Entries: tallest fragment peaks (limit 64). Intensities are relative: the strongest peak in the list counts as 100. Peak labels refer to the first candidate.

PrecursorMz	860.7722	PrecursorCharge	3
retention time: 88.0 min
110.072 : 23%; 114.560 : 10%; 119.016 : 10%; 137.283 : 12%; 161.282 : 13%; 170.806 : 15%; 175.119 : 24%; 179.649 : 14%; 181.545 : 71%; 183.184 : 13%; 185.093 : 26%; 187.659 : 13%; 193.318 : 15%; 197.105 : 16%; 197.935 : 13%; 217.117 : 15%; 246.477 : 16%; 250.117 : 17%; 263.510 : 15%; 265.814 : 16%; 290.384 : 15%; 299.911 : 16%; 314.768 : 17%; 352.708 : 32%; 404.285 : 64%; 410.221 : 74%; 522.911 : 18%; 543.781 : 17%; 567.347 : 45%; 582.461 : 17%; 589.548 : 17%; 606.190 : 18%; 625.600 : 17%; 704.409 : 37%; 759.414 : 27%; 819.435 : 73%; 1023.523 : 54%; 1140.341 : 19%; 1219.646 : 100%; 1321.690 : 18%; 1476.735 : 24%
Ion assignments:
| m/z | ion |
|---|---|
| 175.12 | y(1) |
| 759.41 | y(6) |
| 1023.52 | y(8) |
| 1219.65 | y(10) |
| 1476.74 | y(12) |
| 404.29 | b(1) |
| 567.35 | b(2) |
| 704.41 | b(3) |
| 352.71 | b(3)++ |
| 819.44 | b(4) |
| 410.22 | b(4)++ |
| 543.78 | b(7)-H2O++ |
| 185.09 | PS internal |
| 110.07 | immonium H |
Best hit: (+304.21)-VYHDPSTQEPVTYSQLQQR (99%)
Modifications: a TMTpro tag on the N-terminus | Chemical formula: C107[13C]7H175N29[15N]2O37 | Theoretical neutral mass: 2579.2941 Da | Error: +0.3 ppm | Intensity explained: 57% | Backbone bonds with an ion: 9 of 18 | From protein: Plectin (Plec, Q9QXS1) | Protein positions: 3324-3342 | Precursor neutral mass: 2579.295 Da

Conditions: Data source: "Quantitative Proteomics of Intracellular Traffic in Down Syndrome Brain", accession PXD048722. Species sampled: Mus musculus. Conditions of this sample: strain: Ts65Dn x B6C3F1 offspring; material: cerebral cortex synaptic fraction; extract: Triton-insoluble synaptic fraction. Enzymatic digestion was performed using trypsin. Instrument of acquisition: Orbitrap Fusion.